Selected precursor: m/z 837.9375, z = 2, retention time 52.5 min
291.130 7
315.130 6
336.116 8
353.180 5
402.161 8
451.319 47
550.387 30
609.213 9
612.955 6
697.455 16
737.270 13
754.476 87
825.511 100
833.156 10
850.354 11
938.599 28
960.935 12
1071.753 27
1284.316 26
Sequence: YGDSGEQIAGFVK(tmtpro)
Confidence: 99%
Other candidates: none
Modified residues: a TMTpro tag on K13
Chemical formula: C69[13C]7H116N16[15N]2O24
Theoretical neutral mass: 1673.8585 Da
Mass error: +1.1 ppm
Bonds covered: 8 of 12
Protein: Lysosomal protective protein (CTSA, P10619)
Location: 430-442
Observed mass: 1673.860 Da
Order not fixed by the main ion series: Y1-D3, S4-E6
Peak identities:
291.130 7 ?
315.130 6 GEQ internal
336.116 8 b3
353.180 5 ?
402.161 8 SGEQ internal
451.319 47 y1
550.387 30 y2
609.213 9 b6
612.955 6 ?
697.455 16 y3
737.270 13 b7
754.476 87 y4
825.511 100 y5
833.156 10 ?
850.354 11 b8
938.599 28 y6
960.935 12 ?
1071.753 27 ?
1284.316 26 ?

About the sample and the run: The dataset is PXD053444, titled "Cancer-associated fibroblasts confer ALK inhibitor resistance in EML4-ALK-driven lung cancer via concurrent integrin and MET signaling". The biological source of the sample is Homo sapiens. Experimental condition: run type: fraction series; extract: whole proteome (no phospho-enrichment); tmt channels: vehicle (DMSO) or ALK inhibitor (AL1), monoculture or coculture with fibroblasts, 4 replicates each; fraction: 08. Proteins were cut into peptides with trypsin. The peptides were measured on Q Exactive.